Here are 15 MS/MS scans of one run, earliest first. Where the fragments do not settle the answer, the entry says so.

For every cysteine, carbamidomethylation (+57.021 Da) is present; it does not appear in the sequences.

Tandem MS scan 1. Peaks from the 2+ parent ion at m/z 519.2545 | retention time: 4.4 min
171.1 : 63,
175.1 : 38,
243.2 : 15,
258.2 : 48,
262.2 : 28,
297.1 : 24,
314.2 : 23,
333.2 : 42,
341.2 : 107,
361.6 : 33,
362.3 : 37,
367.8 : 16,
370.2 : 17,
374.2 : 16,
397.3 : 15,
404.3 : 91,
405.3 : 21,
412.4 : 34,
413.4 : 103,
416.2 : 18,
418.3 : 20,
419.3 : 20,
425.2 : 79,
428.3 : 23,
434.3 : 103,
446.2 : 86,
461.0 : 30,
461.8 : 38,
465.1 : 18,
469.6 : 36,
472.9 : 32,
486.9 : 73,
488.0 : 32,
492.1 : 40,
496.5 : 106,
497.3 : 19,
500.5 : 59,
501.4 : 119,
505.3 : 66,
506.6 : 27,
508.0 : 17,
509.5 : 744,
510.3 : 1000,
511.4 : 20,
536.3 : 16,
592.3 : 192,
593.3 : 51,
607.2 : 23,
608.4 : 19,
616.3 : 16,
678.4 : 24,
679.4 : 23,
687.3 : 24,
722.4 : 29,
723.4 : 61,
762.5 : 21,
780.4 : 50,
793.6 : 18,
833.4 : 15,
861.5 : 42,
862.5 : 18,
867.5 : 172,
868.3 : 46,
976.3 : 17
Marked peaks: nothing assigned
Best hit: no confident match

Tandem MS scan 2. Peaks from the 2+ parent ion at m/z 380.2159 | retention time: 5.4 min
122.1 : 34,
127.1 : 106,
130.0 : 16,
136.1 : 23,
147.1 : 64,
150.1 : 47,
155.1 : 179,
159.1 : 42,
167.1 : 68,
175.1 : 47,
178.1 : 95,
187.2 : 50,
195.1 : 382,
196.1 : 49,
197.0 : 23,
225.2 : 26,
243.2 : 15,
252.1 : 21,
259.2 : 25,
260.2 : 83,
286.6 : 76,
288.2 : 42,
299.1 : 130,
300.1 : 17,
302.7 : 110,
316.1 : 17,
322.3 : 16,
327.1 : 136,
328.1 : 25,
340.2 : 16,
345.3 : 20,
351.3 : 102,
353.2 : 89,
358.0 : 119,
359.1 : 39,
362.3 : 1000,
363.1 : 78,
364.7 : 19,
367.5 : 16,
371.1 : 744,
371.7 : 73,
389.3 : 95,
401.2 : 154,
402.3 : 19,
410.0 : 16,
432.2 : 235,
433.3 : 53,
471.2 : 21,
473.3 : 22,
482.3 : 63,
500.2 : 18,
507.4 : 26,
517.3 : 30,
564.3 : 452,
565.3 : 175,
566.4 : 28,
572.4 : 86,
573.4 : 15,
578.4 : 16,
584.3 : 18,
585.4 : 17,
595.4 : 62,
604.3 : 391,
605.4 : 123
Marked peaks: 147.1 -> y1+, 260.2 -> y2+, 517.3 -> y5+, 358.0 -> b3+, 225.2 -> b2-H2O+, 482.3 -> b5-H2O+, 595.4 -> b6-H2O+, 401.2 -> a4+, 371.1 -> parent-H2O++, 359.1 -> b3+ isotope
Best hit: EIDAALK (0.35)

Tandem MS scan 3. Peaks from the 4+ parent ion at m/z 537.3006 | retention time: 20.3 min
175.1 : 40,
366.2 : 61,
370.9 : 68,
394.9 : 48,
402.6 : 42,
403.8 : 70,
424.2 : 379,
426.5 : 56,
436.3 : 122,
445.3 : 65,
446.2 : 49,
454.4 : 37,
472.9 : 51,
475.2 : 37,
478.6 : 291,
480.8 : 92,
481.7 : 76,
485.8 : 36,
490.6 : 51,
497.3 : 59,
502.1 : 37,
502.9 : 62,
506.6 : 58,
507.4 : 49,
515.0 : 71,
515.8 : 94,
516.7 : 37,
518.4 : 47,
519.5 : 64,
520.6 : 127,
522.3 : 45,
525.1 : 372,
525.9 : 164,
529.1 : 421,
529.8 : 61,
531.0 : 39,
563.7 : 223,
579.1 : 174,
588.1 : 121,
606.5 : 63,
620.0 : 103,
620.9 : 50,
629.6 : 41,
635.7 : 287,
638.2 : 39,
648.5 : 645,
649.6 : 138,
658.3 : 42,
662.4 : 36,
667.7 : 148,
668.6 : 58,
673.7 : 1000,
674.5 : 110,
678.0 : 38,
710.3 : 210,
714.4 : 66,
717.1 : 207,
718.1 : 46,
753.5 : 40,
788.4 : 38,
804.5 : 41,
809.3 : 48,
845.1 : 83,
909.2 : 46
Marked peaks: 175.1 -> y1+, 620.0 -> y11++, 648.5 -> y12++, 717.1 -> y13++, 478.6 -> y13+++, 909.2 -> y17++, 635.7 -> y18+++, 714.4 -> b7+, 563.7 -> y10++ or y16+++, 673.7 -> y19+++ or b13-H2O++
Best hit: KNSEALAHGLLQTGLRPGQR (0.90)
Formula: C91H156N32O28; Monoisotopic mass: 2145.1767 Da; Protein: AMP-dependent synthetase/ligase domain-containing protein (Tb06.4M18.120, Q584V5)

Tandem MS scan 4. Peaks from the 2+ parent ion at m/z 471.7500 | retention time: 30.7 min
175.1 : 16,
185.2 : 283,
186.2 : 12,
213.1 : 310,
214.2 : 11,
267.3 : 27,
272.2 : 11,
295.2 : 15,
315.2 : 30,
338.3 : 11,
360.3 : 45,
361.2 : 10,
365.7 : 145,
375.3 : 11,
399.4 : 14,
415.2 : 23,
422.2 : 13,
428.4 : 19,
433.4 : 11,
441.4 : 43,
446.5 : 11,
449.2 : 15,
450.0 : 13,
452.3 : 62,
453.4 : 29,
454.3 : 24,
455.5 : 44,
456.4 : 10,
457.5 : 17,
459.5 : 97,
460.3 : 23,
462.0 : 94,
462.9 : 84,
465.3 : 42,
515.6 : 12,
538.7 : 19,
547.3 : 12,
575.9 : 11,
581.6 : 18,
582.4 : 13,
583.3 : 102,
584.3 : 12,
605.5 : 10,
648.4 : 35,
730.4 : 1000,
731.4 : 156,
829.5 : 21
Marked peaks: 452.3 -> y3+, 583.3 -> y4+, 730.4 -> y5+, 365.7 -> y5++, 829.5 -> y6+, 415.2 -> y6++, 213.1 -> b2+, 360.3 -> b3+, 185.2 -> a2+, 361.2 -> b3+ isotope, 584.3 -> y4+ isotope, 731.4 -> y5+ isotope
Best hit: IVFMNYR (0.90)
Formula: C44H67N11O10S; Monoisotopic mass: 941.4793 Da; Protein: Ribosomal protein L11, putative (30M24.135, Q586R9)

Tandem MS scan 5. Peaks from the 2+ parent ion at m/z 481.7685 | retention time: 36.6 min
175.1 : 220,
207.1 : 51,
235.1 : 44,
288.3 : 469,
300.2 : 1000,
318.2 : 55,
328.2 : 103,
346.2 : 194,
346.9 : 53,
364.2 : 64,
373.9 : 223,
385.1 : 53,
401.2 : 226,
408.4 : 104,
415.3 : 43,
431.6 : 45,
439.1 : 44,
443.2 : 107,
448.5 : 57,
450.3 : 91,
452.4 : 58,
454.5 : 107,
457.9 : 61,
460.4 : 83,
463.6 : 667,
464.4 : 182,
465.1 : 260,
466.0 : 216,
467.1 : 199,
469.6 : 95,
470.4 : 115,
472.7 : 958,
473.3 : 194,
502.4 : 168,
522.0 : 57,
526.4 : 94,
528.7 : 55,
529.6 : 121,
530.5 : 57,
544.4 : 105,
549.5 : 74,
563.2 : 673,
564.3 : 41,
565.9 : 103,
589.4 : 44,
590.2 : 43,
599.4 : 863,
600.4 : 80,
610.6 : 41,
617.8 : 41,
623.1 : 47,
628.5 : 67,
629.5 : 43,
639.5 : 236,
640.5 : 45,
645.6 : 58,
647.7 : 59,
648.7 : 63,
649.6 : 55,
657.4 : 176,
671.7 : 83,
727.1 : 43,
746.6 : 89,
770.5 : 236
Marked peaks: 175.1 -> y1+, 288.3 -> y2+, 401.2 -> y3+, 502.4 -> y4+, 599.4 -> y5+, 300.2 -> y5++, 746.6 -> y6+, 373.9 -> y6++, 364.2 -> b3+, 346.2 -> b3-H2O+, 443.2 -> b4-H2O+, 544.4 -> b5-H2O+, 657.4 -> b6-H2O+, 770.5 -> b7-H2O+, 472.7 -> parent-H2O++, 600.4 -> y5+ isotope
Best hit: ESFPTLLR (0.98)
Formula: C44H71N11O13; Monoisotopic mass: 961.5233 Da; Protein: Uncharacterized protein (Tb05.3C6.60, Q582F0)

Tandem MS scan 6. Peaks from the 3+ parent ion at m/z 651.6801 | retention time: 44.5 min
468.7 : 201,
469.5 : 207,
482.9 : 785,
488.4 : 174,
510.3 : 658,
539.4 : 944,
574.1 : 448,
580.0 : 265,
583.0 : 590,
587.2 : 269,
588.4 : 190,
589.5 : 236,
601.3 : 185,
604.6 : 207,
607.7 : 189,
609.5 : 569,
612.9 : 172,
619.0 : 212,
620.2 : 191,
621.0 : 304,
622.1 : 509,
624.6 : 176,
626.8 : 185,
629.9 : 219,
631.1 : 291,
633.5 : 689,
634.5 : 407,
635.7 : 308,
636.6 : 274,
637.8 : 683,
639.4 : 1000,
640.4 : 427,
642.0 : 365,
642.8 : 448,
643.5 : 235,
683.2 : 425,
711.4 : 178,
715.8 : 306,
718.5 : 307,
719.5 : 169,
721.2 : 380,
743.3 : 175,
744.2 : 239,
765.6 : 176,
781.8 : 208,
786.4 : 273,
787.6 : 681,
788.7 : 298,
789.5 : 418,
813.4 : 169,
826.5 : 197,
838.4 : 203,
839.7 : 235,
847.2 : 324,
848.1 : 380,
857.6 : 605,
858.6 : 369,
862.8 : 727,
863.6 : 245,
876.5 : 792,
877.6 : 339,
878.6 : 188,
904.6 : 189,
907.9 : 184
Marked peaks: 488.4 -> y4+, 589.5 -> y5+, 718.5 -> y6+, 789.5 -> y7+, 876.5 -> y8+, 482.9 -> b7++, 539.4 -> b8++, 583.0 -> b9++, 683.2 -> b11++, 719.5 -> y6+ isotope, 877.6 -> y8+ isotope
Best hit: REIHELWLSAETALER (0.50)

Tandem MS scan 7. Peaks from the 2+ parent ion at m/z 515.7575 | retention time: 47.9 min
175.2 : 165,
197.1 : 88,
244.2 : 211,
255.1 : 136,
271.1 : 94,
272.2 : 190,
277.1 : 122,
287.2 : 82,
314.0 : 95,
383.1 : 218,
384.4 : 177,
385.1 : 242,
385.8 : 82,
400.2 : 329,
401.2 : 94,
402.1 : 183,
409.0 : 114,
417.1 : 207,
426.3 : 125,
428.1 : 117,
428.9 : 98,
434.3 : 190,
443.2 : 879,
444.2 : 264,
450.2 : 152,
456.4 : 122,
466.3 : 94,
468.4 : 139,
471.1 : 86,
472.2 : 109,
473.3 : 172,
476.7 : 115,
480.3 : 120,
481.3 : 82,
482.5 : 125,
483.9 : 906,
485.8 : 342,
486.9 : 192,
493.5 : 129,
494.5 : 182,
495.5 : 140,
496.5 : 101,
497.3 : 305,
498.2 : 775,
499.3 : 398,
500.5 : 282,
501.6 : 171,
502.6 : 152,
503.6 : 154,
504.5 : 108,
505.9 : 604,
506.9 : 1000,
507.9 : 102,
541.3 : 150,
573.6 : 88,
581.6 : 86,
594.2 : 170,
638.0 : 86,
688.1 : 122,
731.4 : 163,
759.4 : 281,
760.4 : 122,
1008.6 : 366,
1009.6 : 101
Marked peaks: nothing assigned
Best hit: none found

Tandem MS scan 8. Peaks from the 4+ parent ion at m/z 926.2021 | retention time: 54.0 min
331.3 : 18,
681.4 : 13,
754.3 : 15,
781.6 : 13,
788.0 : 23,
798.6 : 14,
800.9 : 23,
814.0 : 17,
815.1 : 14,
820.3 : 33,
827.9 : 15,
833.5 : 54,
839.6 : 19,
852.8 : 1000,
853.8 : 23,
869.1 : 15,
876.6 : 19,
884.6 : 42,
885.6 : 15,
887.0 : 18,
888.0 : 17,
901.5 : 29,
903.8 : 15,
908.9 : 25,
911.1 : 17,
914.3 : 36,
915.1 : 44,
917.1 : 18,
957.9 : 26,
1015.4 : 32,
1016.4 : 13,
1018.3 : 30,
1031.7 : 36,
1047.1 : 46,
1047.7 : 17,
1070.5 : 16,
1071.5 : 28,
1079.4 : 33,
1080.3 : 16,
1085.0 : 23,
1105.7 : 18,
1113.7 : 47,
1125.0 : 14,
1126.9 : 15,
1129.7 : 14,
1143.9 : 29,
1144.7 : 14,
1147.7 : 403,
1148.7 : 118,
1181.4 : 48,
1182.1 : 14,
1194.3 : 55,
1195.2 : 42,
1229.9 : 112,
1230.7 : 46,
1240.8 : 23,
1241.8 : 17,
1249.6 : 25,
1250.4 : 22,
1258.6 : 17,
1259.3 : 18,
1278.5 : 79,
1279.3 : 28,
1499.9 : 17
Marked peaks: nothing assigned
Best hit: none found

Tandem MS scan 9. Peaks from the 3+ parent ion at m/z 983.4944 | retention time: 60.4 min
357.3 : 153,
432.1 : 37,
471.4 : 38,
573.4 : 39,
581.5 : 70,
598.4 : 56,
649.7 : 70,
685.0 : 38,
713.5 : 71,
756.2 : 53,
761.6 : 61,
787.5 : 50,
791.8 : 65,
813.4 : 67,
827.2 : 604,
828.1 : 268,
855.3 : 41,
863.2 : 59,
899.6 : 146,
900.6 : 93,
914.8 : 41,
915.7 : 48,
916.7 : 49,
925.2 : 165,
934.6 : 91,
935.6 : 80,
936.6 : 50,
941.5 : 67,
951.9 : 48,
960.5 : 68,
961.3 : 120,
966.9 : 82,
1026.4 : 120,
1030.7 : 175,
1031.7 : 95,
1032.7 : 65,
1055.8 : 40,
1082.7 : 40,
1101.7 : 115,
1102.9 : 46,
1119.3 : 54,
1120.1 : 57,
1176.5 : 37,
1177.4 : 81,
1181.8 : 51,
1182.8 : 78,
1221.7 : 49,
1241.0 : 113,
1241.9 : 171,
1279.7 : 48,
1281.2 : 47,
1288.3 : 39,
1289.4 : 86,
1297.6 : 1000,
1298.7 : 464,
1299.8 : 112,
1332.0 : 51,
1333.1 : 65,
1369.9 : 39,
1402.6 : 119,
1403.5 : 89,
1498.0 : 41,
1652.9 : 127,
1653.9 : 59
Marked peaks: nothing assigned
Best hit: none found

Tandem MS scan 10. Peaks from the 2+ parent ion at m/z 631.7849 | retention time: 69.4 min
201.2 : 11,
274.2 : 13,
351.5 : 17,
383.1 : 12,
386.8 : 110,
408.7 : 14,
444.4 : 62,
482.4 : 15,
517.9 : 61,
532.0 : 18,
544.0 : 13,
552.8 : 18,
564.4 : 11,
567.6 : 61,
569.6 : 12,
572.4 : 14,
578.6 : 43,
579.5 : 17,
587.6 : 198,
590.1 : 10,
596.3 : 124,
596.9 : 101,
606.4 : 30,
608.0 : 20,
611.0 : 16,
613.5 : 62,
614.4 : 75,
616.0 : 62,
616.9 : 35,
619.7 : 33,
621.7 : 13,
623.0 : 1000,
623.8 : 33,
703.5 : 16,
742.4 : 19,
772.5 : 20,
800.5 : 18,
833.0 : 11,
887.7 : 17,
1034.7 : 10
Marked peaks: nothing assigned
Best hit: none found

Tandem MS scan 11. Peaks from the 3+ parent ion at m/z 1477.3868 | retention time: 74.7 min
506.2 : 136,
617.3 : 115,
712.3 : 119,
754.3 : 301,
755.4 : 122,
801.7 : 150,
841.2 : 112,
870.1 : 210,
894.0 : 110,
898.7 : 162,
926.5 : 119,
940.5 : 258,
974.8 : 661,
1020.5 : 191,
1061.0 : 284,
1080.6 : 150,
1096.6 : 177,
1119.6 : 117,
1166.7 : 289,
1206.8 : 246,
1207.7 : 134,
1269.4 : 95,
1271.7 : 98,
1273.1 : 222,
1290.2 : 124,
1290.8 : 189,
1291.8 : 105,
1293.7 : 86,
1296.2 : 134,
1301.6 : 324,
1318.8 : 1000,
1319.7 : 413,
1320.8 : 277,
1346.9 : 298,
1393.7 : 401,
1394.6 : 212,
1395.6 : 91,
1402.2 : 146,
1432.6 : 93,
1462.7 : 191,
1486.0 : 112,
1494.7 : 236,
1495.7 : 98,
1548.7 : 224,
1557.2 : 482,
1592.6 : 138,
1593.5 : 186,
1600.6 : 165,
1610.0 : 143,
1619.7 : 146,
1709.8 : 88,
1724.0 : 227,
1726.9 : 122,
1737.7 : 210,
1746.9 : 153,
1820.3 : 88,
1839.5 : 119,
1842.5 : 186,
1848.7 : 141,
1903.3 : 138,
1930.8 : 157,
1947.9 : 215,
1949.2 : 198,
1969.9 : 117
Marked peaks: 754.3 -> y6+, 940.5 -> y8+, 1393.7 -> y12+, 1494.7 -> y13+, 1737.7 -> y15+, 1947.9 -> y17+, 974.8 -> y17++, 1557.2 -> y28++, 617.3 -> b5+, 1318.8 -> b12+, 1969.9 -> b18+, 1290.8 -> b24++, 1903.3 -> b35++, 1269.4 -> b35+++, 1301.6 -> b12-NH3+, 755.4 -> y6+ isotope, 1319.7 -> b12+ isotope, 1394.6 -> y12+ isotope, 1495.7 -> y13+ isotope
Best hit: RMSLESGILMSIPPVNDELEVGDPLKDTPIQDADEATYDR (0.90)
Formula: C189H305N49O69S2; Monoisotopic mass: 4429.1305 Da; Protein: KOW domain-containing protein (Tb03.30P12.320, Q57ZE0)

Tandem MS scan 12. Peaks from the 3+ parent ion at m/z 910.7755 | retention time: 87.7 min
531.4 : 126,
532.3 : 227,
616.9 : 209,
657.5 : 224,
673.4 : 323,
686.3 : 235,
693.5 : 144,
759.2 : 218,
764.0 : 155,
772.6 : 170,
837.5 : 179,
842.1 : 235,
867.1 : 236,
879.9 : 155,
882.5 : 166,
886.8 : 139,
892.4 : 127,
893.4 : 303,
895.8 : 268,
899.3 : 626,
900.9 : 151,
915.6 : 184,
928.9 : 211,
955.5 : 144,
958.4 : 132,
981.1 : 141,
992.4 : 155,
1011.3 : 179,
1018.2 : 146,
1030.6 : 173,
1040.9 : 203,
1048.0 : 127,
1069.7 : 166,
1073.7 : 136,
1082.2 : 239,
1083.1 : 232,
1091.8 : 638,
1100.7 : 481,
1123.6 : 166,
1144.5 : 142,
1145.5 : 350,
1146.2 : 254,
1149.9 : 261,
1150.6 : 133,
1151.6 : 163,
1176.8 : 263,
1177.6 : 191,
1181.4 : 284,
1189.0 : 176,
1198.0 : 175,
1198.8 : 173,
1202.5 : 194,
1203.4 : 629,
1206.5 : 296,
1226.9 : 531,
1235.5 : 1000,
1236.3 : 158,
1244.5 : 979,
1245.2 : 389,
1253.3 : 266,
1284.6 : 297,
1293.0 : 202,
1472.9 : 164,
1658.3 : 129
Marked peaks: nothing assigned
Best hit: none found

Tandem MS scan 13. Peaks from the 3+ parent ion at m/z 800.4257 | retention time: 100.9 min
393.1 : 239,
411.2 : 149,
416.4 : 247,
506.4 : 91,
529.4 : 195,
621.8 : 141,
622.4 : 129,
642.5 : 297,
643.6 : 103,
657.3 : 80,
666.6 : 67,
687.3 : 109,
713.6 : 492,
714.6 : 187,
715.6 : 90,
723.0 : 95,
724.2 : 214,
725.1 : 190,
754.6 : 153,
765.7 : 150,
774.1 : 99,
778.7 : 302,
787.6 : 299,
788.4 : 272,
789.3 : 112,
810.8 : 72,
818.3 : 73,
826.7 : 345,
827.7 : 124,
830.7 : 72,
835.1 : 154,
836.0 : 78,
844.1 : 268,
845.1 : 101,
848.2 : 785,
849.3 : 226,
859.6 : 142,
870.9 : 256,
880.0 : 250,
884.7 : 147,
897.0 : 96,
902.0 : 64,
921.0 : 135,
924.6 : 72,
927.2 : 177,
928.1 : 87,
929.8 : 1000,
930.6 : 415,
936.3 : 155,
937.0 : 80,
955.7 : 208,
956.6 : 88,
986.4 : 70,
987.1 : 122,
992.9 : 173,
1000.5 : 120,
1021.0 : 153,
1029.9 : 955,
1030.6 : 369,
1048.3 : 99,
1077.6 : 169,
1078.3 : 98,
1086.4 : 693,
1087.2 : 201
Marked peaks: nothing assigned
Best hit: unknown

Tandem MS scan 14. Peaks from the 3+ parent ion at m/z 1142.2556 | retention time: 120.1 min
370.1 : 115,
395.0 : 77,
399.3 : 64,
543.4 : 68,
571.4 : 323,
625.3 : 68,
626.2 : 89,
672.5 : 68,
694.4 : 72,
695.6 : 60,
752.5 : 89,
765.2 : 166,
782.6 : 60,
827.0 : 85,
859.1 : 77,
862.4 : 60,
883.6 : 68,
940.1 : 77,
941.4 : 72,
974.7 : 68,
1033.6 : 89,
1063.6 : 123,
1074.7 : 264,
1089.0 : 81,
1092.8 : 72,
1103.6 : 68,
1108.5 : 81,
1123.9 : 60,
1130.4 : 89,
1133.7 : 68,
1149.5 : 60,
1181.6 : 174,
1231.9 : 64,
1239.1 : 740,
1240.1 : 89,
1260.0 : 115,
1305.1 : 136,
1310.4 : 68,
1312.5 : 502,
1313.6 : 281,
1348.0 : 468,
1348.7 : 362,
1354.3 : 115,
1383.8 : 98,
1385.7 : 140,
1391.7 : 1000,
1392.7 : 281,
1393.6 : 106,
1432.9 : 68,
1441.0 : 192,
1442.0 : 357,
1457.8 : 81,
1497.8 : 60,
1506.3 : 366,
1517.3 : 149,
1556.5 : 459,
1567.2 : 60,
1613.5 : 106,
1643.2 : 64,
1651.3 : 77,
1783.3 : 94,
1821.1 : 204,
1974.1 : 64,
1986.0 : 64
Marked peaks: nothing assigned
Best hit: not identified

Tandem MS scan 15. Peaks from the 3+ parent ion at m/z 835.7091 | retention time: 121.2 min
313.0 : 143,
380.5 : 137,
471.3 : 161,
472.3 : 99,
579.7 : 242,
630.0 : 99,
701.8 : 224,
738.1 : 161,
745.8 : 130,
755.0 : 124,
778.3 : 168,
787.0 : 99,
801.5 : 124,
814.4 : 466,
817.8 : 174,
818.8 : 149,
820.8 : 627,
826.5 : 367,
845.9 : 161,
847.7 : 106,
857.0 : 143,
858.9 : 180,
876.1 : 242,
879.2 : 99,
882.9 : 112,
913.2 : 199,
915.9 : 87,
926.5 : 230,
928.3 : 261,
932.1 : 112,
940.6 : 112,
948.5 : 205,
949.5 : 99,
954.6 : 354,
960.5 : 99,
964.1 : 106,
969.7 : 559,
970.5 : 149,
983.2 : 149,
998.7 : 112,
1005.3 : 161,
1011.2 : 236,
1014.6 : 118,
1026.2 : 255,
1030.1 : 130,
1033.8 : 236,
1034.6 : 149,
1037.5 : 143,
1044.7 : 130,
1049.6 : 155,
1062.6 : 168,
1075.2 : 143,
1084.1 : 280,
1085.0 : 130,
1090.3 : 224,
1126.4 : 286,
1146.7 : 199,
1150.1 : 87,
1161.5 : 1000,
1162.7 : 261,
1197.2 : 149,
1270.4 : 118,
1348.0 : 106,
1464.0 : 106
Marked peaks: nothing assigned
Best hit: no reliable match

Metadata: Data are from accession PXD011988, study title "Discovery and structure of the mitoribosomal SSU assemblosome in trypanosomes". The sample was prepared from Trypanosoma brucei brucei TREU927. Recorded for this sample: strain: TREU927; material: affinity-purified mitoribosomal small subunit assembly intermediate. Enzymatic digestion was performed using trypsin. MS used: LTQ Orbitrap Elite. Fragment tolerance: 0.5 m/z.